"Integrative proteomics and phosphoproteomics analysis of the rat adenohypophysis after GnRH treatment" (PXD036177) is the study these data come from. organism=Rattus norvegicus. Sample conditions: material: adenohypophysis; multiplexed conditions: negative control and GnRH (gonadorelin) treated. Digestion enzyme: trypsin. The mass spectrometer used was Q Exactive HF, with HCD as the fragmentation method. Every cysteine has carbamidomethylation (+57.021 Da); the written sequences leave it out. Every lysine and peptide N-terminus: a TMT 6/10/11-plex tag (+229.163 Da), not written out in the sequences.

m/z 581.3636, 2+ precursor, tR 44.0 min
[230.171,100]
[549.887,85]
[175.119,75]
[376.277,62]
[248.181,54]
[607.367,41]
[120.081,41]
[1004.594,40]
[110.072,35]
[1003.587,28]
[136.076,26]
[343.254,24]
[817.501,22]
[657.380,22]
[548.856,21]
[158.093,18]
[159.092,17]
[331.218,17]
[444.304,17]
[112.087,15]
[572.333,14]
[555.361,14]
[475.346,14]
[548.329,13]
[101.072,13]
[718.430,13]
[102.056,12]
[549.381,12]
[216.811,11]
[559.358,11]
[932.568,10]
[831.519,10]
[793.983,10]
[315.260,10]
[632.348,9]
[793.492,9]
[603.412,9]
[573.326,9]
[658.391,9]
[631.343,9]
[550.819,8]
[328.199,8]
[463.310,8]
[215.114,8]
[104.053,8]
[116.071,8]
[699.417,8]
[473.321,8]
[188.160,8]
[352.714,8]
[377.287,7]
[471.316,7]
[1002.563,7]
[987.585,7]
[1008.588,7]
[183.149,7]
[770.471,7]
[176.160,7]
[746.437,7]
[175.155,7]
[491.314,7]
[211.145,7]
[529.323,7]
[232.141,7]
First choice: TLYPILGR
Assignment confidence: 0.99
Alternative assignments: nothing close
Chemical formula: C52[13C]4H93N12[15N]O13; Monoisotopic mass: 1160.7120 Da; Share of listed intensity explained: 34%; Bonds covered: 6 of 7; Protein match: ATP-binding cassette sub-family D member 2 (Abcd2, Q9QY44); Position in protein: 35-42; Protein's organism: Rattus norvegicus; Observed mass: 1160.713 Da; Residues the ladder does not order: P4-I5
Ions assigned:
[230.171,100] (cleaved tag)
[549.887,85] (?)
[175.119,75] (y1)
[376.277,62] (?)
[248.181,54] (?)
[607.367,41] (b3)
[120.081,41] (?)
[1004.594,40] (?)
[110.072,35] (?)
[1003.587,28] (?)
[136.076,26] (imm(Y))
[343.254,24] (?)
[817.501,22] (b5)
[657.380,22] (?)
[548.856,21] (?)
[158.093,18] (y1-NH3)
[159.092,17] (?)
[331.218,17] (b1)
[444.304,17] (b2)
[112.087,15] (imm(R-NH3))
[572.333,14] (?)
[555.361,14] (y5)
[475.346,14] (?)
[548.329,13] (?)
[101.072,13] (?)
[718.430,13] (y6)
[102.056,12] (?)
[549.381,12] (?)
[216.811,11] (?)
[559.358,11] (?)
[932.568,10] (?)
[831.519,10] (y7)
[793.983,10] (?)
[315.260,10] (?)
[632.348,9] (?)
[793.492,9] (?)
[603.412,9] (?)
[573.326,9] (?)
[658.391,9] (?)
[631.343,9] (?)
[550.819,8] (?)
[328.199,8] (y3-NH3)
[463.310,8] (?)
[215.114,8] (y2-NH3)
[104.053,8] (?)
[116.071,8] (?)
[699.417,8] (?)
[473.321,8] (?)
[188.160,8] (?)
[352.714,8] (?)
[377.287,7] (?)
[471.316,7] (?)
[1002.563,7] (?)
[987.585,7] (?)
[1008.588,7] (?)
[183.149,7] (?)
[770.471,7] (?)
[176.160,7] (?)
[746.437,7] (?)
[175.155,7] (?)
[491.314,7] (?)
[211.145,7] (?)
[529.323,7] (?)
[232.141,7] (y2)